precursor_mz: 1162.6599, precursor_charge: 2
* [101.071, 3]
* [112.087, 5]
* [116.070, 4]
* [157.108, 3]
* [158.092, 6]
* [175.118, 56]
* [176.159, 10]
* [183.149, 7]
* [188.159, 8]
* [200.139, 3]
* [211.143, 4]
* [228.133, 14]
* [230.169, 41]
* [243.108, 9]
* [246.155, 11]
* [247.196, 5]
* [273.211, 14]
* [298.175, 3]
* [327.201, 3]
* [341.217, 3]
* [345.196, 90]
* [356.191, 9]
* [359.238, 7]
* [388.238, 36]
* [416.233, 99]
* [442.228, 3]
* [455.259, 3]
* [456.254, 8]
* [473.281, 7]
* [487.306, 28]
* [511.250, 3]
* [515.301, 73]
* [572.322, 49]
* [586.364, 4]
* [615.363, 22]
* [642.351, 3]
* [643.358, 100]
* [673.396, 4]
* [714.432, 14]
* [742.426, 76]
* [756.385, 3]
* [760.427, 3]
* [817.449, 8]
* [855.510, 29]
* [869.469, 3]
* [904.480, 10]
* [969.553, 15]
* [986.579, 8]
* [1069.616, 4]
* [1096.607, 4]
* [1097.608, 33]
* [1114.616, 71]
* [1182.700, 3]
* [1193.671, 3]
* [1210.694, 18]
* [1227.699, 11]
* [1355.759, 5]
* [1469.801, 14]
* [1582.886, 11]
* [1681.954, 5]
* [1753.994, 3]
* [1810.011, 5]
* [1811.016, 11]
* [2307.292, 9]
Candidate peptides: {"[+229.1629]-DAVGAVINQIPISGSSLNLAR": "confident, 99%"}
Mods: a TMT 6/10/11-plex tag on the N-terminus | Theoretical neutral mass: 2323.3062 Da | Error: -0.4 ppm | Cleavages seen: 19 of 20 | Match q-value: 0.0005 | Observed mass: 2323.305 Da | Order taken from the database: P11-I12
Peak identities: 643.358 = b5, 416.233 = b2, 345.196 = b1, 742.426 = b6, 515.301 = b3, 1114.616 = y11, 175.118 = y1, 572.322 = b4, 230.169 = tag ion, 388.238 = a2, 1097.608 = b9, 855.510 = b7, 487.306 = a3, 615.363 = a5, 1210.694 = b10, 969.553 = b8, 228.133 = int IN, 714.432 = a6, 1469.801 = y14, 1582.886 = y15, 246.155 = y2, 1227.699 = y12, 904.480 = y9, 356.191 = int INQ, 243.108 = int NQ, 456.254 = y4-17, 817.449 = y8, 359.238 = y3, 183.149 = int IP-28, 473.281 = y4, 158.092 = y1-17, 1355.759 = y13, 112.087 = immonium R-17, 1810.011 = y18, 1681.954 = y16, 586.364 = y5, 673.396 = y6, 211.143 = int IP, 1069.616 = a9, 1096.607 = y11-18, 298.175 = int PIS, 157.108 = y1-18, 760.427 = y7, 341.217 = int LNL, 442.228 = int PISGS, 1182.700 = a10, 1193.671 = b10-17, 200.139 = int IN-28, 327.201 = int VIN, 101.071 = immonium Q, 455.259 = int VINQ

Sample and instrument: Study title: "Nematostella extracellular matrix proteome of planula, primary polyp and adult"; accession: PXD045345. The sample originates from Nematostella vectensis. Sample conditions: material: decellularized mesoglea (extracellular matrix). Protein digestion was performed with trypsin. Instrument | Q Exactive.